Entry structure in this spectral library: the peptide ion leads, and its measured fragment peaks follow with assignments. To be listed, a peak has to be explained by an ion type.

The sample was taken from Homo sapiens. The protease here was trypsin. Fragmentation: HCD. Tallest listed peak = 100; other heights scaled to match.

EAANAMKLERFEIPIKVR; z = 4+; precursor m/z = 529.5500
102.055 20.4 "a(1)"
120.081 100.0 "imm(F)"
158.092 19.5 "y(1)-NH3"
173.092 19.0 "a(2)"
175.119 79.7 "y(1)"
183.076 12.6 "b(2)-H2O"
274.187 14.2 "y(2)"
306.713 32.1 "y(5) 2+"
402.282 55.1 "y(3)"
439.192 25.3 "b(5)-H2O"
502.266 22.4 "internal-MKLE"
515.367 24.3 "y(4)"
612.418 77.0 "y(5)"
643.884 11.0 "y(10) 2+"
686.836 13.6 "b(12)-H2O 2+"
687.336 18.5 "b(12)-H2O 2+ M+1"
700.424 42.6 "y(11) 2+"
764.469 30.0 "y(12) 2+"
829.992 18.1 "y(13) 2+"
830.488 25.1 "y(13) 2+ M+1"
865.504 11.7 "y(14) 2+"
Probability correct: 0.99

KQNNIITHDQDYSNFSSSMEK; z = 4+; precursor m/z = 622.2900
110.072 7.9 "imm(H)"
120.082 95.4 "imm(F)"
129.103 32.1 "y(1)-H2O"
130.087 9.3 "y(1)-NH3"
136.077 46.8 "imm(Y)"
147.114 12.5 "y(1)"
202.083 5.3 "internal-SN"
229.095 4.9 "internal-NN"
234.126 6.2 "b(4)-H2O 2+"
239.115 9.2 "internal-TH"
240.136 15.2 "b(2)-NH3"
244.094 10.0 "internal-DQ"
253.095 7.0 "internal-HD"
258.147 23.2 "y(2)-H2O"
261.092 9.1 "internal-ME"
276.157 17.8 "y(2)"
342.180 7.1 "internal-NNI"
348.124 5.3 "internal-SME"
354.143 5.0 "internal-THD"
359.122 5.3 "internal-DQD"
407.200 16.0 "y(3)"
468.223 15.5 "b(4)-NH3"
485.250 10.6 "b(4)"
494.232 29.5 "y(4)"
496.179 12.4 "internal-HDQD"
581.260 72.1 "y(5)"
598.334 13.2 "b(5)"
645.813 8.9 "b(11)-NH3 2+"
650.281 6.4 "y(6)-H2O"
654.325 43.7 "b(11) 2+"
668.296 100.0 "y(6)"
694.395 5.1 "b(6)-NH3"
711.419 13.8 "b(6)"
727.347 4.9 "b(12)-NH3 2+"
735.859 11.2 "b(12) 2+"
812.469 5.7 "b(7)"
815.366 22.2 "y(7)"
827.890 5.6 "b(14)-NH3 2+"
836.397 11.1 "b(14) 2+"
929.406 6.0 "y(8)"
949.525 6.7 "b(8)"
999.412 5.0 "y(9)-NH3"
1064.557 5.7 "b(9)"
Probability correct: 0.99